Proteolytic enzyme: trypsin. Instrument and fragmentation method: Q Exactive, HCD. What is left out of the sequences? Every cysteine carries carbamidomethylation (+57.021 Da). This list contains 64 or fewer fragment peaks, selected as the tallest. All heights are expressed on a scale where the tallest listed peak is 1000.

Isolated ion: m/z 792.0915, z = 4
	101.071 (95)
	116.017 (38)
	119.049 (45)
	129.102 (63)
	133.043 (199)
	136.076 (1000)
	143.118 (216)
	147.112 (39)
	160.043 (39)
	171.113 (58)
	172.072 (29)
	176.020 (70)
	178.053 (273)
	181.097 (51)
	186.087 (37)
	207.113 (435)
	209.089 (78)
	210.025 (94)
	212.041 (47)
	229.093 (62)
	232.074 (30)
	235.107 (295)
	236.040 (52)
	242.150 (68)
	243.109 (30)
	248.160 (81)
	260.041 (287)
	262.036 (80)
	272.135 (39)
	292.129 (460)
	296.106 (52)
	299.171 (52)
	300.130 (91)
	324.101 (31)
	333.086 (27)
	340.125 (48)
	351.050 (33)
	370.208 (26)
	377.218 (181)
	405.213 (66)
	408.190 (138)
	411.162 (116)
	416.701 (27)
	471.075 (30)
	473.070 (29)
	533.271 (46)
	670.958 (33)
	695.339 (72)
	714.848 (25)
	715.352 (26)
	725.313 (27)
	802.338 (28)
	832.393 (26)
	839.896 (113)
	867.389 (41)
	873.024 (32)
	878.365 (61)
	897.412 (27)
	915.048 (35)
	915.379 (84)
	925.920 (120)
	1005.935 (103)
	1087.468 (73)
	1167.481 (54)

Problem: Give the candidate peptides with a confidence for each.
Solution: YAGLQGGNACYCGDSYGRYGKGDSTVCTK (high)

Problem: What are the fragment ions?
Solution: 147.112 [y1], 248.160 [y2], 408.190 [y3], 695.339 [y6], 867.389 [y8], 714.848 [y13++], 839.896 [y15++], 897.412 [y16++], 925.920 [y17++], 1005.935 [y18++], 670.958 [y18+++], 1087.468 [y19++], 725.313 [y19+++], 1167.481 [y20++], 802.338 [y21+++], 878.365 [y24+++], 235.107 [b2], 292.129 [b3], 405.213 [b4], 533.271 [b5], 832.393 [b9], 129.102 [y1-H2O], 207.113 [a2], 377.218 [a4], 143.118 [internal GL-CO], 171.113 [internal GL], 172.072 [internal GN], 186.087 [internal QG], 229.093 [internal GGN], 232.074 [internal AC], 242.150 [internal LQ], 243.109 [internal QGG], 296.106 [internal CY-CO], 299.171 [internal GLQ], 300.130 [internal GGNA], 324.101 [internal CY], 333.086 [internal CGD], 370.208 [internal AGLQ], 101.071 [Imm-Q], 133.043 [Imm-C(cam)], 136.076 [Imm-Y], 715.352 [y13++ M+1]

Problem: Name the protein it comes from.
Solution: WSC domain-containing protein (BOX15_Mlig032065g1, A0A267G580), residues 1140 to 1168 (shared; other genes: 5).